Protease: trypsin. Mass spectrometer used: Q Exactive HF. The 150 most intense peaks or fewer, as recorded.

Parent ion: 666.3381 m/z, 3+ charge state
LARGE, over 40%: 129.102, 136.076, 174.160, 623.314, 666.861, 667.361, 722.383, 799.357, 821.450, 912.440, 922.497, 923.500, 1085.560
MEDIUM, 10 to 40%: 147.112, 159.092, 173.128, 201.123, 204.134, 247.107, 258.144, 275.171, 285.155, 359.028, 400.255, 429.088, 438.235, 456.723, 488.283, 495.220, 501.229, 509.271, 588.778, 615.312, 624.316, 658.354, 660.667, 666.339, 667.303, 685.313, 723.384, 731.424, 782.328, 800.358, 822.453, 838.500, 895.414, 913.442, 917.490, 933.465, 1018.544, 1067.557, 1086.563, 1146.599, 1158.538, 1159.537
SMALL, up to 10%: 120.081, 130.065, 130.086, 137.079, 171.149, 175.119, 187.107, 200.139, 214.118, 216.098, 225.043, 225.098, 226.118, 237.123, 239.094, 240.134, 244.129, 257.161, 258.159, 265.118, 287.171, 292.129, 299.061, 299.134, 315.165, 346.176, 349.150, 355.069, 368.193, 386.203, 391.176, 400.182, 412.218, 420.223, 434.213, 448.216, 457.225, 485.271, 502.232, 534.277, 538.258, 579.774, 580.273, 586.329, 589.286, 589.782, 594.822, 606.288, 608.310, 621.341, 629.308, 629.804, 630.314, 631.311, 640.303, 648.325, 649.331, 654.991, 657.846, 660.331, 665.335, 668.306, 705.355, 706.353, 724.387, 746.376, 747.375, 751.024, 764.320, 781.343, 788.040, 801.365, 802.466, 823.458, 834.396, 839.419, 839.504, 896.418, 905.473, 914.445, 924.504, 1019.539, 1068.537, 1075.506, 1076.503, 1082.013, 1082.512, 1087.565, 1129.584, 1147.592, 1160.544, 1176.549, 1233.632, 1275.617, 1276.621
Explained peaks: y1 +K = 147.112, y2 +Q = 275.171, y3 +Y = 438.235, y4 +A = 509.271, y5 +N = 623.314, y6 +V = 722.383, y7 +V = 821.450, y8 +T = 922.497, y9 +Y = 1085.560, b2 +KE = 258.144, b3 +Q = 386.203, b4 +D = 501.229, b6 +PS = 685.313, b7 +N = 799.357, b7²⁺ = 400.182, b8 +I = 912.440, b8²⁺ = 456.723, b9 +Y = 1075.506, b9²⁺ = 538.258, b10 +T = 1176.549, b10²⁺ = 588.778, b11 +V = 1275.617, y1-H2O = 129.102, y1-NH3 = 130.086, y2-H2O = 257.161, y3-H2O = 420.223, y5-NH3 = 606.288, y6-NH3 = 705.355, y8-NH3 = 905.473, y9-H2O = 1067.557, y9-NH3 = 1068.537, y9-H2O²⁺ = 534.277, b2-H2O = 240.134, b3-H2O = 368.193, b5-H2O = 580.273, b7-H2O = 781.343, b7-NH3 = 782.328, b7-H2O²⁺ = 391.176, b8-NH3 = 895.414, b10-H2O = 1158.538, b10-H2O²⁺ = 579.774, b11-H2O²⁺ = 629.308, precursor-H2O³⁺ = 660.331, precursor-NH3³⁺ = 660.667, precursor³⁺ = 666.339, internal TV-CO = 173.128, internal TV = 201.123, internal VN = 214.118, internal YT-CO = 237.123, internal YT-H2O = 247.107, internal YT = 265.118, internal VNA = 285.155, internal YQ = 292.129, internal PSN = 299.134, internal SNI = 315.165, internal NAY = 349.150, internal PSNI = 412.218, internal VNAY = 448.216, imm Y = 136.076, imm Y isotope = 137.079, b8²⁺ isotope = 457.225, b4 isotope = 502.232, y5 isotope = 624.316, b11-H2O²⁺ isotope = 629.804, y6-NH3 isotope = 706.353, y6 isotope = 723.384, y6 2nd isotope = 724.387, b7 isotope = 800.358, b7 2nd isotope = 801.365, y7 isotope = 822.453, y7 2nd isotope = 823.458, b8-NH3 isotope = 896.418, b8 isotope = 913.442, b8 2nd isotope = 914.445, y8 isotope = 923.500, y8 2nd isotope = 924.504, b9 isotope = 1076.503, y9 isotope = 1086.563, y9 2nd isotope = 1087.565, b10-H2O isotope = 1159.537, b10-H2O 2nd isotope = 1160.544, b11 isotope = 1276.621
Top hit: KEQDPSNIYTVVNAYQK
Probability correct: 99%
Chemical formula: C88H137N23O30; Theoretical neutral mass: 1995.9902 Da; Mass error: +1.2 ppm; Explained intensity: 68%; Bonds covered: 14 of 16; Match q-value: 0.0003; Measured neutral mass: 1995.992 Da
Probable co-eluting peptide: DLEHPIEVPVGK/2 at m/z 666.86, with y2 = 204.134, y4 = 400.255, b4 = 495.220, b7 = 834.396, y8 = 838.500, b8 = 933.465, b10 = 1129.584